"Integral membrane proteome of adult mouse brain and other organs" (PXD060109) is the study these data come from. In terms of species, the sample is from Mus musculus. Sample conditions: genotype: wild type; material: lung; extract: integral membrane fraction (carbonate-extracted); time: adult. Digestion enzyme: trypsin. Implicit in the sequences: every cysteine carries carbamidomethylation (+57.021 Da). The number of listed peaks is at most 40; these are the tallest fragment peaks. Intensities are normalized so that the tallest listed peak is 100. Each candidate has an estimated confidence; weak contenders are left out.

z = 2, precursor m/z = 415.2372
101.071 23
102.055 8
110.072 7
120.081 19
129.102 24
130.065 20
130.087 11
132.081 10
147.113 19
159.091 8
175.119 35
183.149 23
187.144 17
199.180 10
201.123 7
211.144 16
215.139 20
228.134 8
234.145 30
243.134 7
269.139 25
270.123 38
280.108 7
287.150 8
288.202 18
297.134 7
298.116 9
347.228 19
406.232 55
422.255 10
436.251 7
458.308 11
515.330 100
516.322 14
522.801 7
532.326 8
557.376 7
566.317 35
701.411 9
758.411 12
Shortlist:
1. QWGGLLR (99%)
Error: -0.9 ppm
Explained intensity: 40%
Taxon: Mus musculus
Measured neutral mass: 828.460 Da
Order not fixed by the main ion series: G4-L5
Peak labels:
101.071,a1
159.091,immonium W
175.119,y1
228.134,internal GGL
287.150,a2
288.202,y2
297.134,b2-H2O
298.116,b2-NH3
406.232,p-H2O++
458.308,y4
515.330,y5
701.411,y6